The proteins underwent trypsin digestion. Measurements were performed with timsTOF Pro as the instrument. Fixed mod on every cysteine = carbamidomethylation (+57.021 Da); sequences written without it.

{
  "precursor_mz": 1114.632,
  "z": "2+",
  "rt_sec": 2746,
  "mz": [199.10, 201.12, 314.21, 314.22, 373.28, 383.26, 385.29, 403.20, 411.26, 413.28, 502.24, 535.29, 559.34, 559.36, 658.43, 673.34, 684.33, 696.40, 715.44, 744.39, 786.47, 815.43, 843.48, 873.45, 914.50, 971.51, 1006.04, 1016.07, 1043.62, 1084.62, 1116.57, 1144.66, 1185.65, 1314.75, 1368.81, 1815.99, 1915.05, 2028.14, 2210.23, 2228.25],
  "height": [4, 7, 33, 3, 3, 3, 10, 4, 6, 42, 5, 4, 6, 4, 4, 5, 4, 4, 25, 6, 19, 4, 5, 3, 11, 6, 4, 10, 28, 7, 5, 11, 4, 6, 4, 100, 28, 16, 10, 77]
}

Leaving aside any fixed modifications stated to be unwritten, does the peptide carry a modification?
No, nothing to report.

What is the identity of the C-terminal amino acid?
The residue is lysine (K).

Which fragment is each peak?
y19 1815.99; precursor 2228.25; b4 413.28; b3 314.21; y11 1043.62; y20 1915.05; y7 715.44; y8 786.47; y21 2028.14; b9 914.50; y12 1144.66; b2 201.12; b11 1084.62; y14 1314.75; y5 559.34; b10 971.51; y21-17^2 1006.04; b7 696.40; b12 1185.65; y3 373.28

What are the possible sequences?
* TVIVPADFAGLTGTVAGVGELIK | high